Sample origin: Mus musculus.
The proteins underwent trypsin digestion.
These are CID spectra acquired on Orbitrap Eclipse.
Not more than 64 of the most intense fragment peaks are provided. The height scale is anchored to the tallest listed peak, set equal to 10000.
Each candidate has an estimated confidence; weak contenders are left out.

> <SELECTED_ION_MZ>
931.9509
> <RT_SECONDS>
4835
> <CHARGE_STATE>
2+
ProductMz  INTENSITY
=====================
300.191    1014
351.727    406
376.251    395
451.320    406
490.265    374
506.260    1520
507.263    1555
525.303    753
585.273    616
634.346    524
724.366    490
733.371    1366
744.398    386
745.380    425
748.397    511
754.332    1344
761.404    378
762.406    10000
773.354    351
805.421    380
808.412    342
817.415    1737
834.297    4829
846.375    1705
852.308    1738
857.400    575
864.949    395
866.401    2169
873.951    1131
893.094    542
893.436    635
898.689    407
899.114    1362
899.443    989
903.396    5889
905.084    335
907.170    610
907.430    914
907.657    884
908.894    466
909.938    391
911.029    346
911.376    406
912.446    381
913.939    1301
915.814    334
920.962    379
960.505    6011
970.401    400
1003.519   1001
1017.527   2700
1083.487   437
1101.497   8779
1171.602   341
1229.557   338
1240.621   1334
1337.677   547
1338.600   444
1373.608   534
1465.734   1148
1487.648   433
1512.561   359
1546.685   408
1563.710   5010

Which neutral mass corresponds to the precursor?
It comes to 1861.887 Da, via (m/z − 1.00728) × 2.

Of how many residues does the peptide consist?
Its length is 16 residues.

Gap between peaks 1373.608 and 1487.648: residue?
The residue mass of asparagine (N) is 114.043, which matches the gap of 114.040.

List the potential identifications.
(+304.21)-ANGSQPTGPGS(+79.97)PQPAL
Conf.: firm, 99%

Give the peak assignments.
y3 = 300.191; b1 = 376.251; y5 = 525.303; b4 = 634.346; b5-H2O = 744.398; b5-NH3 = 745.380; y8-H3PO4 = 748.397; b5 = 762.406; y9-H3PO4 = 805.421; y8 = 846.375; y9 = 903.396; b7 = 960.505; y11-H3PO4 = 1003.519; b8 = 1017.527; y11-H2O = 1083.487; y11 = 1101.497; b10 = 1171.602; y12 = 1229.557; b11-H3PO4 = 1240.621; b12-H3PO4 = 1337.677; b11 = 1338.600; y14 = 1373.608; b13-H3PO4 = 1465.734; y15 = 1487.648; b13-NH3 = 1546.685; b13 = 1563.710